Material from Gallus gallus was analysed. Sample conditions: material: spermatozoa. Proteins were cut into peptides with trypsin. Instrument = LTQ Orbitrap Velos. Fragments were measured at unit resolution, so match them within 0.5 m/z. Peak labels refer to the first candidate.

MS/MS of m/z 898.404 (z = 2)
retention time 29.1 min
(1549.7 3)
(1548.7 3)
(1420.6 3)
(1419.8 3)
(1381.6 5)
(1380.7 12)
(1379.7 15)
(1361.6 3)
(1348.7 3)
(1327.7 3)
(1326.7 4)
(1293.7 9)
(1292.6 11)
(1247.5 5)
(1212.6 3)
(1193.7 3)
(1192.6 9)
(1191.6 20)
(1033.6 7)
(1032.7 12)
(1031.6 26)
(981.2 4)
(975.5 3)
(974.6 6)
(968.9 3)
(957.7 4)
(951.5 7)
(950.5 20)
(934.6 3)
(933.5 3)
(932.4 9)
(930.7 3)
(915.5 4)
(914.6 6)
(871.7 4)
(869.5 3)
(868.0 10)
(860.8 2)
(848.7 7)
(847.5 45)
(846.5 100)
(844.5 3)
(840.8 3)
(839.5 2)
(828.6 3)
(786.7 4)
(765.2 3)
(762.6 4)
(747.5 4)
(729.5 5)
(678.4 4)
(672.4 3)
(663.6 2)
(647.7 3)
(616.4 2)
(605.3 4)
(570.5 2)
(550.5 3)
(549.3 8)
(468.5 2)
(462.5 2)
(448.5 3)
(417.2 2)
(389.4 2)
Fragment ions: 549.3 [y5+], 678.4 [y6+], 846.5 [y8+], 974.6 [y9+], 1031.6 [y10+], 1191.6 [y11+], 1292.6 [y12+], 1379.7 [y13+], 417.2 [b4+], 605.3 [b6+], 950.5 [b9+], 1247.5 [b12+], 1348.7 [b13+], 1548.7 [b15+], 932.4 [b9-H2O+], 847.5 [y8+ iso1], 951.5 [b9+ iso1], 975.5 [y9+ iso1], 1032.7 [y10+ iso1], 1192.6 [y11+ iso1], 1293.7 [y12+ iso1], 1380.7 [y13+ iso1]
Ranking:
1. STDLSTC[+57.0215]GQPAETAETK [0.99]
Elemental formula: C71H118N20O32S
Backbone bonds with an ion: 10 of 16
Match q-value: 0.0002
Protein match: CN hydrolase domain-containing protein (LOC107056139, A0A8V0XW73)
Protein positions: 409-425
Taxon: Gallus gallus
Order taken from the database: S1-L4, P10-A11, A14-E15, T16-K17